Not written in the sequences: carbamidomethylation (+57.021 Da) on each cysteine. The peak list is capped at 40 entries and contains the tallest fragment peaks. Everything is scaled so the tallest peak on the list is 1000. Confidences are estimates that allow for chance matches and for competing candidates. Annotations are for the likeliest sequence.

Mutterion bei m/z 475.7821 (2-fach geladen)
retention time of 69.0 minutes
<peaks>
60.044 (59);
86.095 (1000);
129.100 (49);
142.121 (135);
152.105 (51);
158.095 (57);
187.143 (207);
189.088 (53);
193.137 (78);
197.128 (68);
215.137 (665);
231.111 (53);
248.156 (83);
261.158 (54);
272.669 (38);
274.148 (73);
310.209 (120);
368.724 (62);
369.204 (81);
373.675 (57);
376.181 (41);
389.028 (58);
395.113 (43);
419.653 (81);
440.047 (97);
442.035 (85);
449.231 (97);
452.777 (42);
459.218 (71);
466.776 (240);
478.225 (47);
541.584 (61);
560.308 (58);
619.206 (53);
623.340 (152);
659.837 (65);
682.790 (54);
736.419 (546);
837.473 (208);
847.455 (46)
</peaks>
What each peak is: 248.156 (y(2) +TK), 623.340 (y(5) +FDI), 736.419 (y(6) +L), 837.473 (y(7) +T), 215.137 (b(2) +LT), 129.100 (y(1)-H2O), 197.128 (b(2)-H2O), 310.209 (b(3)-H2O), 187.143 (a(2)), 466.776 (prec-H2O 2+), 261.158 (int LF), 376.181 (int LFD), 86.095 (immonium L/I)
Assignment: LTLFDITK, fairly high, 95%
Calculated mass: 949.5484 Da
Precursor error: +1.3 ppm
Backbone bonds with an ion: 4 of 7
Precursor neutral mass: 949.550 Da

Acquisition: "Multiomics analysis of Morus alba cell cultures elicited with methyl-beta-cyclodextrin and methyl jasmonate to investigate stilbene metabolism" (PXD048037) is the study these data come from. The sample originates from Morus alba. The proteins had been digested by trypsin. The instrument was 6550 iFunnel Q-TOF LC/MS, and the fragmentation method was CID.